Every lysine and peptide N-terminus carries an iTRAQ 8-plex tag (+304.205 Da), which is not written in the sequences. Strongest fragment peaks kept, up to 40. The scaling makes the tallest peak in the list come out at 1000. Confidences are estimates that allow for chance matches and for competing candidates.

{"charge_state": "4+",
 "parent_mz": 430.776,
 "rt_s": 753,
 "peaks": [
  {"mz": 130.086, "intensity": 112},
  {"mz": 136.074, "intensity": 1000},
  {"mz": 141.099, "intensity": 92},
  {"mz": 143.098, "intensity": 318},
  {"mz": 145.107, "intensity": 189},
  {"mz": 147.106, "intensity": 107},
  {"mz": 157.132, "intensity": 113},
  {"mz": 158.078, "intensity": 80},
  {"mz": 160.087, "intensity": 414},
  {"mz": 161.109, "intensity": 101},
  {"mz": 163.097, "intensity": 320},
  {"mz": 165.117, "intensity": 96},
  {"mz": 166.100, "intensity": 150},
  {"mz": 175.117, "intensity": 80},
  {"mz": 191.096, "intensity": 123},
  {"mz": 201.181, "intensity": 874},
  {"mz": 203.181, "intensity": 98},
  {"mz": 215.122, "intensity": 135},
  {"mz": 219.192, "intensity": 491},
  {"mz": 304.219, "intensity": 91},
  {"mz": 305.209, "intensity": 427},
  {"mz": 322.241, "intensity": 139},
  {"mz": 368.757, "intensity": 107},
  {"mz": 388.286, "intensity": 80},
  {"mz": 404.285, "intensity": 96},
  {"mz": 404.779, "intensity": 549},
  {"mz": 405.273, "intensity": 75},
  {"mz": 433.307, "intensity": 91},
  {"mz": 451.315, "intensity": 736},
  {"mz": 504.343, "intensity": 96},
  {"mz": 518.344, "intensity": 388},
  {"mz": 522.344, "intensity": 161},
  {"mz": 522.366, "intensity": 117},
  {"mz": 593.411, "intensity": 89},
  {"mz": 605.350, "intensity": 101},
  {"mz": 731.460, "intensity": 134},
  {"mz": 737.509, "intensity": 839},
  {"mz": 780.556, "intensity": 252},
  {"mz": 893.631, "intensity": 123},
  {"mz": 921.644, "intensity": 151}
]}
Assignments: 451.315 [y1], 737.509 [b1], 404.779 [b2++], 921.644 [b3], 518.344 [b4++], 433.307 [y1-H2O], 504.343 [y2-H2O], 780.556 [a2], 893.631 [a3], 136.074 [imm Y]
Likeliest peptide: KAINYAK (firm, 99%)
Chemical formula: C58[13C]21H134N19[15N]3O19 | Theoretical neutral mass: 1719.0811 Da | Share of listed intensity explained: 43% | Backbone bonds with an ion: 5 of 6

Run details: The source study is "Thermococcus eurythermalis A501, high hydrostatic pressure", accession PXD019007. Sample species: Thermococcus eurythermalis. Conditions of this sample: strain: A501; material: cells; medium: Thermococcales rich medium; genome: CP008887-CP008888. Proteins were digested with trypsin. Measurements were performed with TripleTOF 5600 as the instrument.